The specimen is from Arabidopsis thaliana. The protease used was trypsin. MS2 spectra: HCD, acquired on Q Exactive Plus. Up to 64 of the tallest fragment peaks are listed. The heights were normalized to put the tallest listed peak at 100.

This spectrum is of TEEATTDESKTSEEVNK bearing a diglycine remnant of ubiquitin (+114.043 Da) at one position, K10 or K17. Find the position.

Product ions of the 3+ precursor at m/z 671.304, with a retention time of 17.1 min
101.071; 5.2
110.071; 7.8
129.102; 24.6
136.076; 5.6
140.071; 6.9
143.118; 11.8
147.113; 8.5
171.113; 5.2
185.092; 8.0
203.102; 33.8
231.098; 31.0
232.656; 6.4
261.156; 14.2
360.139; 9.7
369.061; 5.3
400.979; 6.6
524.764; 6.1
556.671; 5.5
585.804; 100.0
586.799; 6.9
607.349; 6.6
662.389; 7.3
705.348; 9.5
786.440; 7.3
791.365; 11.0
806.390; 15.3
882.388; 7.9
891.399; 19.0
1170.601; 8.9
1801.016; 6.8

A fit to y1 at 147.113, y6 at 705.348 and y7 at 806.390 is obtained with K10 and not with K17. Site = K10; peptide = TEEATTDESK[GG]TSEEVNK.

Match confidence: 99%
Assignments:
y1 147.113
y2 261.156
y6 705.348
y7 806.390
y8^2+ 524.764
y13^2+ 791.365
y15^2+ 891.399
b2 231.098
b3 360.139
y1-H2O 129.102
y15-H2O^2+ 882.388
a2 203.102